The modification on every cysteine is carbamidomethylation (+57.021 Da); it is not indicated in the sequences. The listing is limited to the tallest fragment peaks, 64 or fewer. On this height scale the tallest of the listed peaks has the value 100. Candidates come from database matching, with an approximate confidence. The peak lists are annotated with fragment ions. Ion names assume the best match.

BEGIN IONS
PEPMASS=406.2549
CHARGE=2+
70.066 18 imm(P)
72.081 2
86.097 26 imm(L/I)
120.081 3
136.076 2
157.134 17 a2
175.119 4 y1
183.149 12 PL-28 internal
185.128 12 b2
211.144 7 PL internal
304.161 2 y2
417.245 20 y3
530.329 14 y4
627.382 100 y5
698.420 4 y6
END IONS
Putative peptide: IAPLIER, high
Calculated monoisotopic mass: 810.4963 Da
Precursor error: -1.3 ppm
Share of listed intensity explained: 97%
Bond coverage: 6 of 6
Precursor neutral mass: 810.495 Da
Order not fixed by the main ion series: none

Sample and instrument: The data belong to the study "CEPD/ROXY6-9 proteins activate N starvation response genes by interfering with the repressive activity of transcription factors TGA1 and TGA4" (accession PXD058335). Sample: Arabidopsis thaliana. Conditions of this sample: strain: Col-0; material: root; treatment: biotin 150 µM, 1 h; extract: streptavidin pull-down of biotinylated proteins. Proteins were cut into peptides with trypsin. Acquisition instrument: Q Exactive HF. Charge deconvolution was applied to those fragments whose charge was readable.